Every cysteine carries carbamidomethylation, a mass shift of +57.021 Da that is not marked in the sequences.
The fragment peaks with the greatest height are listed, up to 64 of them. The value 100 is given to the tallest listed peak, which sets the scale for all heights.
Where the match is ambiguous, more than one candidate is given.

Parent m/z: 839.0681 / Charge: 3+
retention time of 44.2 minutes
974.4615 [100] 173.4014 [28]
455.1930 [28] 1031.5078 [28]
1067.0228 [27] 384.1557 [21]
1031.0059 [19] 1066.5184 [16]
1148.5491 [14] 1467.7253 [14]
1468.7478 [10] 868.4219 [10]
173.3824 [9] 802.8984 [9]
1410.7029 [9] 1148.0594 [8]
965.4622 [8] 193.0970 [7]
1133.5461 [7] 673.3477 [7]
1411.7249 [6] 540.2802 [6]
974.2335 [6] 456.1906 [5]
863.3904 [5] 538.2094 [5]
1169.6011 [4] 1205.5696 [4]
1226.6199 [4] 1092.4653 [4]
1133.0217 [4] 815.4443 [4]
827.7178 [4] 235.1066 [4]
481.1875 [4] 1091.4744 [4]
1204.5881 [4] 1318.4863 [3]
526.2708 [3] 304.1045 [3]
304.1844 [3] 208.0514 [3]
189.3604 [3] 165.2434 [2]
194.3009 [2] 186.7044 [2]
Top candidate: GYYAIPDMHGPSGPTNALFGFFR
Match probability: 0.99
Mods: none
Molecular formula: C118H163N29O31S
Error: +1.4 ppm
Intensity explained: 70%
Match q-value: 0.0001
Taxon: Ferrimicrobium acidiphilum
Measured neutral mass: 2514.182 Da
Order not fixed by the main ion series: G1-Y2, P6-D7, P11-S12, P14-L18, G20-R23
Annotation:
mz,ion
974.46,y(18)^2
455.19,b(4)
1031.51,y(19)^2 isotope
1067.02,y(20)^2 isotope
384.16,b(3)
1031.01,y(19)^2
1066.52,y(20)^2
1467.73,y(14)
868.42,y(16)^2
802.90,y(15)^2
1410.70,y(13)
1148.06,y(21)^2
965.46,y(18)-H2O^2
193.10,a(2)
673.35,y(5)
538.21,int PDMHG
1169.60,y(10)
1226.62,y(11)
235.11,int YA
481.19,int PDMH
526.27,y(4)

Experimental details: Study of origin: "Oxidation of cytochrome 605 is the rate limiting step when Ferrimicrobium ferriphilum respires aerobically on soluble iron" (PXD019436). Species: Ferrimicrobium acidiphilum DSM 19497. The sample was digested using trypsin. Instrument and fragmentation method: Orbitrap Fusion, HCD.